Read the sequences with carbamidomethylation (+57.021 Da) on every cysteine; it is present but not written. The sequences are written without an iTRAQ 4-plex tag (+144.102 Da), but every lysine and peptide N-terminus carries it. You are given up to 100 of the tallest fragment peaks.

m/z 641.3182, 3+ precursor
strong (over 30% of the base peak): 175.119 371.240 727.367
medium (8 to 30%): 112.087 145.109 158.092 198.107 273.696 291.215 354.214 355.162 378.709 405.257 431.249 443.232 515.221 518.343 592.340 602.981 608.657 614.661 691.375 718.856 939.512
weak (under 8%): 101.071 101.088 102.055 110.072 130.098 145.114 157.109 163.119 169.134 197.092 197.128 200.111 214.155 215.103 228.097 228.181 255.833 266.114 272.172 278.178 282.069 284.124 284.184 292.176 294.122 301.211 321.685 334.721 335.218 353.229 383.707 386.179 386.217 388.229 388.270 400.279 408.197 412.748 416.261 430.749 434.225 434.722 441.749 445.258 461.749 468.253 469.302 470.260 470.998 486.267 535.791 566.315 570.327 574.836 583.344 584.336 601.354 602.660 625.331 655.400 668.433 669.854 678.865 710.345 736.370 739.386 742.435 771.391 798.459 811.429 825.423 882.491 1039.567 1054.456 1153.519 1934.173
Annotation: {"y1 +R": 175.12, "y3 +PV": 371.24, "y4 +D": 486.27, "y5++ +R": 321.69, "y6++ +N": 378.71, "y7++ +E": 443.23, "b1 +R": 301.21, "b2 +V": 400.28, "y1-H2O": 157.11, "y1-NH3": 158.09, "y3-H2O": 353.23, "y3-NH3": 354.21, "y4-H2O": 468.25, "y6-NH3": 739.39, "y7-H2O++": 434.23, "y7-NH3++": 434.72, "b3-H3PO4": 469.30, "b4-H3PO4": 583.34, "b4-H3PO4++": 292.18, "b6-H3PO4++": 412.75, "b7-H3PO4": 939.51, "b7-H3PO4++": 470.26, "b10-H3PO4++": 669.85, "b11-H3PO4++": 727.37, "b13-H3PO4++": 825.42, "precursor-H3PO4+++": 608.66, "int(PV-CO)": 169.13, "int(PV)": 197.13, "int(NRD)": 386.18, "int(DENR)": 515.22, "imm Q": 101.07, "imm E": 102.06, "imm R-NH3": 112.09, "whole tag": 145.11}
Top hit: RVS[Phospho]NIQDENRDPVR
Certainty: confident
Chemical formula: C72[13C]3H129N27[15N]O29P | Mass error: +2.0 ppm | Matched intensity: 58% | Bond coverage: 8 of 13 | Protein's organism: Mus musculus | Measured neutral mass: 1920.933 Da | Order not shown by the fragments: S3-D7, P12-V13

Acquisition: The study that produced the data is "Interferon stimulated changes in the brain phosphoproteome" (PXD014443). Taxon: Mus musculus. Sample details: material: primary astrocytes; extract: singly phosphorylated peptides; fraction: 2. The protease used was trypsin. Acquisition was done on Q Exactive.